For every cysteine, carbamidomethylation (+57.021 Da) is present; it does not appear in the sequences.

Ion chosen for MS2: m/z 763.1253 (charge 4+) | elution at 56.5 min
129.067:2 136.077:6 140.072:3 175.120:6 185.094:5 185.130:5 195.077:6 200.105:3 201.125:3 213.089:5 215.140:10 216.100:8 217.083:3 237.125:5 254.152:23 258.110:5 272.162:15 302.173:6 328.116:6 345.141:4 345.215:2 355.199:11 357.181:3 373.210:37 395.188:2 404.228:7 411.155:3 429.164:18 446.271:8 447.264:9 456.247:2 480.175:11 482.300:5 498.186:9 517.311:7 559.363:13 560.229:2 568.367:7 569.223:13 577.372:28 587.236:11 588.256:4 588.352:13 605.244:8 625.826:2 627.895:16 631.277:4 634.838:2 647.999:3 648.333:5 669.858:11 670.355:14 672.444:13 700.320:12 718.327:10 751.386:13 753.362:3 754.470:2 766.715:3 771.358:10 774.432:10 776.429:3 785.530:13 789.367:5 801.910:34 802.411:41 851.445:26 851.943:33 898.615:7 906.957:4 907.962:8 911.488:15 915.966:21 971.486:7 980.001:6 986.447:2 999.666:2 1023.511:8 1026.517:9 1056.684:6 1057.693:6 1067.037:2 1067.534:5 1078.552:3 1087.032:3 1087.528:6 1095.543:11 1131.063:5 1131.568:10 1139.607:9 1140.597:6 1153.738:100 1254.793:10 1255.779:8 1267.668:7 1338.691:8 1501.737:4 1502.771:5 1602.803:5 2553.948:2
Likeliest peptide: ETDTSALAAGSSQEVTYAQLDHWALTQR
Confidence: very high
Modified residues: none
Monoisotopic mass: 3048.4425 Da
Precursor error: +9.7 ppm
Share of listed intensity explained: 57%
Backbone bonds with an ion: 21 of 27
Observed mass: 3048.472 Da
Peak identities:
- y1, 175.120
- y3, 404.228
- y4, 517.311
- y5, 588.352
- y6, 774.432
- y7, 911.488
- y7++, 456.247
- y8, 1026.517
- y9, 1139.607
- y10, 1267.668
- y11, 1338.691
- y11++, 669.858
- y12++, 751.386
- y13, 1602.803
- y13++, 801.910
- y14++, 851.445
- y15++, 915.966
- y16++, 980.001
- y17++, 1023.511
- y18++, 1067.037
- y19++, 1095.543
- y20++, 1131.063
- b6, 605.244
- b7, 718.327
- b8, 789.367
- y10-NH3++, 625.826
- y15-H2O++, 906.957
- y16-NH3++, 971.486
- y19-NH3++, 1087.032
- b2-H2O, 213.089
- b3-H2O, 328.116
- b4-H2O, 429.164
- b6-H2O, 587.236
- b7-H2O, 700.320
- b8-H2O, 771.358
- b11-H2O, 986.447
- internal AAG, 200.105
- internal AGS, 216.100
- internal SAL-H2O, 254.152
- internal SAL, 272.162
- internal SQE, 345.141
- internal QEV, 357.181
- internal TSAL, 373.210
- internal HWA, 395.188
- imm(Y), 136.077
- y11++ M+1, 670.355
- y13++ M+1, 802.411
- y14++ M+1, 851.943
- y18++ M+1, 1067.534
- y19-NH3++ M+1, 1087.528
- y20++ M+1, 1131.568

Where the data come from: The sample was prepared from Homo sapiens. Protein cleavage by trypsin. Fragmentation technique: HCD.